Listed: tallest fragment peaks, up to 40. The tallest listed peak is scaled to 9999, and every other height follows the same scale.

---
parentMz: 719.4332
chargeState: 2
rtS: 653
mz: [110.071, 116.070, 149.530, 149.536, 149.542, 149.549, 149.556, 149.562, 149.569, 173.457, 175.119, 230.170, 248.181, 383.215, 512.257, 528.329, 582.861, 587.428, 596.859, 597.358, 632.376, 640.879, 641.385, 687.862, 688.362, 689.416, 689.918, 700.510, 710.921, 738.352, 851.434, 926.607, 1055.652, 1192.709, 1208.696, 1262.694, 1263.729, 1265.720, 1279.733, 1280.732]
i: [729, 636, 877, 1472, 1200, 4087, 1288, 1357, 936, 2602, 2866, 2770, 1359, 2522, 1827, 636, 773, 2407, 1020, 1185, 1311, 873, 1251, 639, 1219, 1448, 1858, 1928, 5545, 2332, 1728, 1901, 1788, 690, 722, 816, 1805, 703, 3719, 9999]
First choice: [TMT6plex]-K[TMT6plex]LPEEHAR - 99%
Modifications: a TMT 6/10/11-plex tag on the N-terminus and a TMT 6/10/11-plex tag on K1; Chemical formula: C58[13C]8H110N16[15N]2O17; Monoisotopic mass: 1436.8505 Da; Explained intensity: 44%; Cleavages seen: 6 of 7
Peak labels: y1 (175.12), y3 (383.22), y4 (512.26), y6 (738.35), y7 (851.43), b1 (587.43), b2 (700.51), b4 (926.61), b5 (1055.65), b5++ (528.33), b6 (1192.71), b6++ (596.86), b7++ (632.38), precursor-NH3++ (710.92), imm H (110.07), intact tag (230.17), b6++ isotope (597.36)

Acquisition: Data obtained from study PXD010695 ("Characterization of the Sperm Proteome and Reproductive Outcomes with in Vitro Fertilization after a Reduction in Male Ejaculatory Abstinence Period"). This sample is of Homo sapiens origin. Conditions of this sample: material: sperm from semen; clinical group: normal. The digestion used trypsin. Data were collected with HCD fragmentation on Orbitrap Fusion.